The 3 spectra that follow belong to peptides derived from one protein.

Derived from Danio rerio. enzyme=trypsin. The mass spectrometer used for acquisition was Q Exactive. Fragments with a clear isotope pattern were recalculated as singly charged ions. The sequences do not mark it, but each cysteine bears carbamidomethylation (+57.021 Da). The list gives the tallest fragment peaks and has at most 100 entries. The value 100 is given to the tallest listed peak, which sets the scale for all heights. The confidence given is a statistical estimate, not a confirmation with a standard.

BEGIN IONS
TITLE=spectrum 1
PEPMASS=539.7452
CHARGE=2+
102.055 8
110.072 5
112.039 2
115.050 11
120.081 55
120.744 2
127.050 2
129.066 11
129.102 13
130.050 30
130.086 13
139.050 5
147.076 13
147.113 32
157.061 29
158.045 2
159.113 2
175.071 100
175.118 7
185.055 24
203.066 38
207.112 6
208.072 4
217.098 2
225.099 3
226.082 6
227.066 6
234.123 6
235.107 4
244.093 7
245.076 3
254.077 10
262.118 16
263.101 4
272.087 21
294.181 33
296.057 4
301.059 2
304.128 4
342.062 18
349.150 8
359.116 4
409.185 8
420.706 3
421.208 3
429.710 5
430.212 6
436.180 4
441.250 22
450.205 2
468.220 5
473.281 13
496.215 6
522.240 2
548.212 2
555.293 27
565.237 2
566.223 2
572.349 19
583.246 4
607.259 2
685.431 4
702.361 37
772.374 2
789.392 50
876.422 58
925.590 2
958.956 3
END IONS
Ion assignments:
147.113 y1 +K
294.181 y2 +F
441.250 y3 +F
555.293 y4 +N
702.361 y5 +F
789.392 y6 +S
876.422 y7 +S
203.066 b2 +DS
129.102 y1-H2O
130.086 y1-NH3
429.710 y7-H2O^2
185.055 b2-H2O
272.087 b3-H2O
359.116 b4-H2O
175.071 a2
207.112 int SF-CO
217.098 int SF-H2O
234.123 int FN-CO
235.107 int SF
262.118 int FN
349.150 int SFN
409.185 int FNF
436.180 int SSFN
496.215 int SFNF
120.081 F immonium
Interpretation: DSSSFNFFK
Confidence: 99%

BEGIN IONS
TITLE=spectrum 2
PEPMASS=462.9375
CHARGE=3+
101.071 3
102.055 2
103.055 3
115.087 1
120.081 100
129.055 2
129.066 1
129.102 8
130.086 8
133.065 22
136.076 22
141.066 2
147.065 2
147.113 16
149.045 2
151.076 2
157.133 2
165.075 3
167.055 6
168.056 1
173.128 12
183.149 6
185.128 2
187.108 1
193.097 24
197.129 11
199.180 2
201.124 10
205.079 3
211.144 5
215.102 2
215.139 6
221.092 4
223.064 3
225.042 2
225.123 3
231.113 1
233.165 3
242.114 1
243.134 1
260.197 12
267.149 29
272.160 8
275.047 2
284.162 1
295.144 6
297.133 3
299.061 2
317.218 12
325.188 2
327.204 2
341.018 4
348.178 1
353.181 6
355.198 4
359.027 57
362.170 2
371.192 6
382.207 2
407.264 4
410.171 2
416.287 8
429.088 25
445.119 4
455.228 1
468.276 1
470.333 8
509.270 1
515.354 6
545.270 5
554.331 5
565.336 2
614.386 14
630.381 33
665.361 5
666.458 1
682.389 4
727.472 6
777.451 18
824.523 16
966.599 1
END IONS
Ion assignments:
147.113 y1 +K
260.197 y2 +I
470.333 y4 +PL
614.386 y6 +GS
727.472 y7 +L
824.523 y8 +P
966.599 y10 +AA
221.092 b2 +GY
129.102 y1-H2O
130.086 y1-NH3
545.270 b6-H2O
193.097 a2
242.114 int GSP
272.160 int SIA
355.198 int PLGS
565.336 int PLGSPL
136.076 Y immonium
Interpretation: GYSIAAPLGSPLIK
Confidence: 99%

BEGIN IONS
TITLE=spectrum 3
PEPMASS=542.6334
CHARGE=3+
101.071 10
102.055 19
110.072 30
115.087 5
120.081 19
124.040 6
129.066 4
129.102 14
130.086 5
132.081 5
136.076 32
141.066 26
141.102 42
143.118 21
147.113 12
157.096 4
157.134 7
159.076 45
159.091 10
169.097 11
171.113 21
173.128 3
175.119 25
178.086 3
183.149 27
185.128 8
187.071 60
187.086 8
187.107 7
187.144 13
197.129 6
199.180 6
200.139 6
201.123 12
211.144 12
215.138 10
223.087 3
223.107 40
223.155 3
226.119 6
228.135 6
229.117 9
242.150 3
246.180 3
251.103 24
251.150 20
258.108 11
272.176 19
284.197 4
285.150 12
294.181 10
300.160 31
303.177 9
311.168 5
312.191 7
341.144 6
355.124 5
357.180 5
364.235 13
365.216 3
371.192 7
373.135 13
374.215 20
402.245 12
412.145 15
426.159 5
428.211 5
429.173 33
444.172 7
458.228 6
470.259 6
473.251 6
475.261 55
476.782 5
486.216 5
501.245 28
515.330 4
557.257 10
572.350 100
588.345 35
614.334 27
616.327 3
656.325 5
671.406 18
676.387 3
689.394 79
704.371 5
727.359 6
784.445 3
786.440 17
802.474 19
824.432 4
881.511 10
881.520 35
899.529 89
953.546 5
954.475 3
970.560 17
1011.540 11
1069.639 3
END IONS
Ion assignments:
175.119 y1 +R
303.177 y2 +Q
374.215 y3 +A
475.261 y4 +T
588.345 y5 +L
689.394 y6 +T
802.474 y7 +L
899.529 y8 +P
970.560 y9 +A
1069.639 y10 +V
187.071 b2 +GE
258.108 b3 +A
373.135 b4 +D
486.216 b5 +I
557.257 b6 +A
656.325 b7 +V
727.359 b8 +A
881.520 y8-H2O
953.546 y9-NH3
476.782 y9-H2O^2
676.387 y13-NH3^2
355.124 b4-H2O
159.076 a2
242.150 int AVA
284.197 int IAV
294.181 int PLT-H2O
312.191 int PLT
371.192 int ADIA
101.071 Q immonium
102.055 E immonium
Interpretation: GEADIAVAPLTLTAQR
Confidence: 99%

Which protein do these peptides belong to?
Glutamate receptor (si:ch211-251b21.1, B8JLR6).

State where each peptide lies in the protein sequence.
GEADIAVAPLTLTAQR (91-106), DSSSFNFFK (264-272), GYSIAAPLGSPLIK (338-351).

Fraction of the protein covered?
9% (39 of 458 residues).